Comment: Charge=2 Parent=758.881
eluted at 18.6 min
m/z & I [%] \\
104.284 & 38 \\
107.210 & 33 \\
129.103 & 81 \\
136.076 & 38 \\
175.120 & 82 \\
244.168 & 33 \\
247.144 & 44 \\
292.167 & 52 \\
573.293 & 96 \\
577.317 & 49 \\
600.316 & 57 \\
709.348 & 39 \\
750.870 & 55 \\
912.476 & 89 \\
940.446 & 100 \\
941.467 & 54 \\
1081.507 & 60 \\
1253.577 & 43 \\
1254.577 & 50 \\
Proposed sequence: FVSSRPGGEYYVR
Certainty: good, 90%
Runners-up: none found
PTMs: none
Chemical formula: C69H101N19O20
Calculated monoisotopic mass: 1515.7470 Da
Bonds covered: 4 of 12
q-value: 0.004
Protein match: Radical SAM core domain-containing protein (SAMN02745219_00865, A0A1M6D8U2)
Measured neutral mass: 1515.747 Da
Stretches of unproven order: F1-V2, S3-R5, P6-E9, Y10-V12
Matched peaks: 175.120 is y1+, 600.316 is y4+, 940.446 is y8+, 247.144 is b2+, 577.317 is b5+, 1253.577 is y11-NH3+, 136.076 is imm. Y, 1254.577 is y11-NH3+ isotope

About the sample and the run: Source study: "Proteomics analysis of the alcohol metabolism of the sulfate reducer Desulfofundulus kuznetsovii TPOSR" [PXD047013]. This one is from Desulfofundulus sp. TPOSR. Sample details: strain: TPOSR (DSM 110707); genome: GCF_011393055.1; material: cells; treatment: lactate (20 mM) as electron donor; time: mid-exponential phase. Protein cleavage by trypsin. Instrument: Orbitrap Exploris 480, HCD.